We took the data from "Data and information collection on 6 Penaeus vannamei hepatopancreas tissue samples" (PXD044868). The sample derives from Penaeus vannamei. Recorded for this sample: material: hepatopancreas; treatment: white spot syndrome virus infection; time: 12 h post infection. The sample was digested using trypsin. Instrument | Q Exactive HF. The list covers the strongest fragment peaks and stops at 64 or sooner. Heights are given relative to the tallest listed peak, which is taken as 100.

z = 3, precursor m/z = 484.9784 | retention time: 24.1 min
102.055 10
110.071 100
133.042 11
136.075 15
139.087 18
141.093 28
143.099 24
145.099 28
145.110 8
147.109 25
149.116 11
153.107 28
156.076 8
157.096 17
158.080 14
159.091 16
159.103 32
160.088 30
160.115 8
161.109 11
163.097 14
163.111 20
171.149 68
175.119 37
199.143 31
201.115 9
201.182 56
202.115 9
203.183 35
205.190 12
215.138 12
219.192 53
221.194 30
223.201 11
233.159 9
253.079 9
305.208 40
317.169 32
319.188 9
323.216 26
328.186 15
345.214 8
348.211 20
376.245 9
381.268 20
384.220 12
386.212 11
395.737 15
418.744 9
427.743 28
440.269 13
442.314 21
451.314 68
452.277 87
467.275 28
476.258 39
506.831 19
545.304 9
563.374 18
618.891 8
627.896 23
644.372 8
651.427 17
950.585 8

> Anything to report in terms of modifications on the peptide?
Yes - an iTRAQ 8-plex tag on K6 and an iTRAQ 8-plex tag on K7.

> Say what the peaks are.
- y1 +K(itraq8), 451.314
- y2++ +K(itraq8), 442.314
- y3++ +E, 506.831
- y4++ +L, 563.374
- y5++ +E, 627.896
- b2 +VV, 199.143
- b3 +E, 328.186
- y5-H2O++, 618.891
- a2, 171.149
- immonium E, 102.055

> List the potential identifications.
1) VVELEK(itraq8)K(itraq8): almost certain